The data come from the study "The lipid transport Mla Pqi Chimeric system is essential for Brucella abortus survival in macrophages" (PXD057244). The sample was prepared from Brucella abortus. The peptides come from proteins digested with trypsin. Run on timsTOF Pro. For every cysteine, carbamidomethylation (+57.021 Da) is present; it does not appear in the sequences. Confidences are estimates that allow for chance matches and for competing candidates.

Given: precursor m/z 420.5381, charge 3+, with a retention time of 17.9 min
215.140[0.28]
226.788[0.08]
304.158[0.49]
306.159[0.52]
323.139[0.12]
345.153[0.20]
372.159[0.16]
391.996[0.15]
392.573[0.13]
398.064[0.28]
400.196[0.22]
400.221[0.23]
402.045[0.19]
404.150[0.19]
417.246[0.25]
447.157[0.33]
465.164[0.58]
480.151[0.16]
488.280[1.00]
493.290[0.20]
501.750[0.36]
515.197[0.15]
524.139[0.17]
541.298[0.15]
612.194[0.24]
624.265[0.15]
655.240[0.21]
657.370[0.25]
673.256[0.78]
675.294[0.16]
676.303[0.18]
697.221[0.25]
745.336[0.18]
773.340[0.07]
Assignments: 304.158 -> y2 +ER, 417.246 -> y3 +L, 488.280 -> y4 +A, 372.159 -> b3 +AHY, 673.256 -> b6 +GED, 400.221 -> y3-NH3, 655.240 -> b6-H2O
Peptide call: AHYGEDVALER
ID confidence: 99%
PTMs: none
Calculated mass: 1258.5942 Da
Error: -1.4 ppm
Matched intensity: 34%
Cleavages seen: 5 of 10
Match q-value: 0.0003
Protein: Valine--tRNA ligase (valS, Q57DG5)
Residues: 464-474
Residues the ladder does not order: A1-Y3, G4-D6, E10-R11